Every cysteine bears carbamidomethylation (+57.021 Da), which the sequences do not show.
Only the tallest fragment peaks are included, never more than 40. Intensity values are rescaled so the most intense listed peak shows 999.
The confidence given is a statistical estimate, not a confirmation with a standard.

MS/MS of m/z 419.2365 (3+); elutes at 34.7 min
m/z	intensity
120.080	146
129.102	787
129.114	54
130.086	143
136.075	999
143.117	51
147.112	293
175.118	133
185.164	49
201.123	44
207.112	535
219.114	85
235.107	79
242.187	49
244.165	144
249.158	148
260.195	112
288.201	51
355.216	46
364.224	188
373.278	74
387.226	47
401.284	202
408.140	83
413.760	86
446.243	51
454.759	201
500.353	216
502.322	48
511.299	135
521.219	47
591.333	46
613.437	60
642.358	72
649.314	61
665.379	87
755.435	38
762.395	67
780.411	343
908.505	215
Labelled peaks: 147.112 -> y1, 260.195 -> y2, 373.278 -> y3, 502.322 -> y4, 665.379 -> y5, 780.411 -> y6, 908.505 -> y7, 454.759 -> y7^2+, 511.299 -> y8^2+, 235.107 -> b2, 129.102 -> y1-H2O, 130.086 -> y1-NH3, 242.187 -> y2-H2O, 762.395 -> y6-H2O, 446.243 -> y7-NH3^2+, 207.112 -> a2, 408.140 -> internal DYE, 521.219 -> internal DYEL, 136.075 -> imm. Y
Proposed peptides:
1. AYIKDYELLK: 99%
PTMs: none
Precursor error: +1.3 ppm
Matched intensity: 69%
Cleavages seen: 8 of 9
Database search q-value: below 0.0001
Species: Caenorhabditis elegans
Stretches of unproven order: A1-Y2

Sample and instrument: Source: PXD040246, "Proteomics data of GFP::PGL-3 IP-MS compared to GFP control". The sample was sourced from Caenorhabditis elegans. The sample: material: embryos; treatment: heat stress (26 °C); extract: GFP-Trap immunoprecipitation. The proteins had been digested by trypsin. The fragmentation method was HCD, and the measurements were made on Orbitrap Exploris 480.